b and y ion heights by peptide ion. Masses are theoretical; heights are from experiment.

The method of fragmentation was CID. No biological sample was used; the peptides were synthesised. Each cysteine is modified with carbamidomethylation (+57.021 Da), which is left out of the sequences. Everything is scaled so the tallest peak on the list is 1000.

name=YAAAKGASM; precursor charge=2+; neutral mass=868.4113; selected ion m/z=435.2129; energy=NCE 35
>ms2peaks
150.058,29 <y1>
235.108,515 <b2>
237.090,51 <y2>
247.126,3 <y5++>
253.142,11 <b5++>
306.145,97 <b3>
308.127,1 <y3>
317.171,1 <b7++>
318.163,13 <y7++>
353.681,3 <y8++>
360.687,12 <b8++>
365.149,21 <y4>
377.182,41 <b4>
493.244,70 <y5>
505.277,25 <b5>
562.298,2 <b6>
564.281,176 <y6>
633.336,63 <b7>
635.318,1000 <y7>
706.355,74 <y8>
720.367,81 <b8>

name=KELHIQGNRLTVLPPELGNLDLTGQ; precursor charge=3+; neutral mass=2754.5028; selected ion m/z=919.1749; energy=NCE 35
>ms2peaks
305.146,11 <y3>
311.190,1 <b5++>
371.229,3 <b3>
375.219,1 <b6++>
418.230,6 <y4>
508.288,5 <b4>
533.257,7 <y5>
595.344,9 <b10++>
621.372,8 <b5>
645.867,18 <b11++>
646.341,18 <y6>
695.402,101 <b12++>
749.430,9 <b6>
751.944,1000 <b13++>
760.384,4 <y7>
800.470,44 <b14++>
806.452,7 <b7>
817.405,27 <y8>
848.996,9 <b15++>
920.495,1 <b8>
930.489,14 <y9>
970.060,90 <b17++>
975.536,4 <y18++>
998.571,27 <b18++>
1055.592,36 <b19++>
1059.532,10 <y10>
1068.076,10 <y20++>
1076.596,2 <b9>
1112.134,84 <b20++>
1124.618,4 <y21++>
1156.584,17 <y11>
1169.647,114 <b21++>
1193.148,15 <y22++>
1226.190,209 <b22++>
1249.690,11 <y23++>
1253.637,348 <y12>
1276.713,126 <b23++>
1290.728,2 <b11>
1305.224,164 <b24++>
1314.211,10 <y24++>
1366.721,33 <y13>
1389.796,4 <b12>
1465.790,2 <y14>
1502.880,14 <b13>
1566.837,3 <y15>

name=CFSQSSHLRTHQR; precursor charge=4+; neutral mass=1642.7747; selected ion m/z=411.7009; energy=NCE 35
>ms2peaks
147.417,2 <y3+++>
175.119,12 <y1>
181.100,12 <y4+++>
220.622,2 <y3++>
233.133,1 <y5+++>
271.146,4 <y4++>
303.178,9 <y2>
308.106,57 <b2>
316.514,84 <y7+++>
345.525,35 <y8+++>
349.196,21 <y5++>
368.507,20 <b9+++>
374.536,129 <y9+++>
395.138,35 <b3>
402.189,6 <b10+++>
405.738,182 <y6++>
417.222,14 <y10+++>
440.236,150 <y3>
446.232,1000 <y11+++>
474.206,224 <b8++>
474.268,224 <y7++>
495.255,202 <y12+++>
517.784,105 <y8++>
523.197,17 <b4>
541.284,6 <y4>
552.256,17 <b9++>
561.300,187 <y9++>
610.229,3 <b5>
625.329,33 <y10++>
668.845,11 <y11++>
671.309,1 <b11++>
697.261,1 <b6>
947.404,1 <b8>
947.528,1 <y7>

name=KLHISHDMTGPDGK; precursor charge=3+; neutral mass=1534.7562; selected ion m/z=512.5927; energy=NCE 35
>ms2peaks
147.113,3 <y1>
160.084,1 <y3++>
190.126,1 <b3++>
204.134,238 <y2>
208.611,2 <y4++>
237.121,3 <y5++>
242.186,33 <b2>
246.668,3 <b4++>
287.645,3 <y6++>
290.184,6 <b5++>
319.161,7 <y3>
353.165,6 <y7++>
358.714,105 <b6++>
379.245,29 <b3>
410.679,8 <y8++>
416.214,196 <y4>
416.227,196 <b7++>
473.235,156 <y5>
479.208,83 <y9++>
481.747,139 <b8++>
492.329,65 <b4>
560.782,44 <b10++>
574.283,197 <y6>
579.266,123 <y11++>
579.361,123 <b5>
609.308,12 <b11++>
647.796,423 <y12++>
666.822,1000 <b12++>
695.333,125 <b13++>
704.338,436 <y13++>
705.324,196 <y7>
716.420,25 <b6>
820.351,112 <y8>
831.447,24 <b7>
957.409,10 <y9>
962.488,18 <b8>
1044.442,43 <y10>
1063.535,8 <b9>
1120.557,4 <b10>
1157.526,14 <y11>

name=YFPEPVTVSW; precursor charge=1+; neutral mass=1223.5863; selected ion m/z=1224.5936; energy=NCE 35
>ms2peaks
391.198,20 <y3>
408.192,4 <b3>
492.245,8 <y4>
537.234,26 <b4>
591.314,24 <y5>
634.287,15 <b5>
688.366,461 <y6>
733.356,216 <b6>
817.409,15 <y7>
834.403,89 <b7>
914.462,1000 <y8>
933.472,757 <b8>
1020.504,231 <b9>
1061.530,29 <y9>

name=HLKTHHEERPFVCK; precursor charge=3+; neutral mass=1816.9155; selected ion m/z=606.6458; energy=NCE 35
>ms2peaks
190.126,2 <b3++>
240.650,5 <b4++>
251.150,292 <b2>
307.143,59 <y2>
309.180,7 <b5++>
377.709,59 <b6++>
379.245,20 <b3>
403.721,46 <y6++>
406.212,14 <y3>
442.230,64 <b7++>
468.242,224 <y7++>
480.293,15 <b4>
506.752,11 <b8++>
532.763,56 <y8++>
553.280,20 <y4>
584.802,105 <b9++>
601.293,370 <y9++>
617.352,44 <b5>
633.329,26 <b10++>
650.333,70 <y5>
669.822,126 <y10++>
720.346,368 <y11++>
754.411,16 <b6>
756.397,231 <b12++>
784.394,1000 <y12++>
806.434,40 <y6>
883.453,73 <b7>
935.477,50 <y7>
1012.496,22 <b8>
1064.519,49 <y8>
1168.597,1 <b9>
1201.578,18 <y9>
1439.685,6 <y11>

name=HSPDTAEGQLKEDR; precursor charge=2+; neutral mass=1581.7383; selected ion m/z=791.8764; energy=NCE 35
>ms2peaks
225.098,65 <b2>
290.146,109 <y2>
419.188,112 <y3>
437.178,109 <b4>
462.196,7 <b9++>
523.267,26 <y9++>
538.226,5 <b5>
547.283,62 <y4>
582.786,15 <b11++>
609.263,21 <b6>
631.305,44 <y11++>
647.307,5 <b12++>
660.367,82 <y5>
679.831,1000 <y12++>
723.347,490 <y13++>
738.305,201 <b7>
845.448,375 <y7>
923.385,37 <b9>
974.490,138 <y8>
1036.469,32 <b10>
1045.527,75 <y9>
1146.575,329 <y10>
1164.564,42 <b11>
1261.602,50 <y11>
1293.607,14 <b12>
1358.655,960 <y12>
1408.634,212 <b13>
1445.687,29 <y13>